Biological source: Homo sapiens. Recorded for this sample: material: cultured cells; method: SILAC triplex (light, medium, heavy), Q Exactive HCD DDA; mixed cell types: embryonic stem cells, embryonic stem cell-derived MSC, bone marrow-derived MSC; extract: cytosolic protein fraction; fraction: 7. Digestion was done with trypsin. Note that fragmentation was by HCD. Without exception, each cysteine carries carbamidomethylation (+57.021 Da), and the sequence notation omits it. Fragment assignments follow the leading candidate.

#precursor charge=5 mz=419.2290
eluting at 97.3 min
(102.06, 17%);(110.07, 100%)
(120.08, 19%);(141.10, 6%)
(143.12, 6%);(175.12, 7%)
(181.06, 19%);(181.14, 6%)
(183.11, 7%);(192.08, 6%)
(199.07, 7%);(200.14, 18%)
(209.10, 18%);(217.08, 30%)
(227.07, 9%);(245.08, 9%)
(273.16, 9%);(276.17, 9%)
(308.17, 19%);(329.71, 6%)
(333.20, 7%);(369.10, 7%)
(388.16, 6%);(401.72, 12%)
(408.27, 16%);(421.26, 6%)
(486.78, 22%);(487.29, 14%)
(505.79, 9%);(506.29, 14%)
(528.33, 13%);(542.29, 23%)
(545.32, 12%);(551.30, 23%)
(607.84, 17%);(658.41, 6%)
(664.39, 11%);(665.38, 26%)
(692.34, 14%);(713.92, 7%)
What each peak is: 110.07: immonium H, 217.08: a2+, 665.38: y5+, 542.29: y9-H2O++, 551.30: y9++, 486.78: y8++, 308.17: int. VAH, 209.10: int. AH, 102.06: immonium E, 607.84: y10++, 528.33: y4+, 401.72: y6++, 664.39: y11++, 227.07: b2-H2O+, 245.08: b2+, 333.20: y5++, 713.92: y12++, 421.26: int. AHVL
Possible sequences:
* DENVAHVLLEGLHHQRPK	0.90
Modifications: none | Formula: C91H146N30O27 | Calculated monoisotopic mass: 2091.0974 Da | Share of listed intensity explained: 62% | Bonds covered: 9 of 17 | Protein's organism: Homo sapiens | Observed mass: 2091.109 Da | Residues whose order the peaks leave open: D1-E2, N3-H6, G11-L12, Q15-K18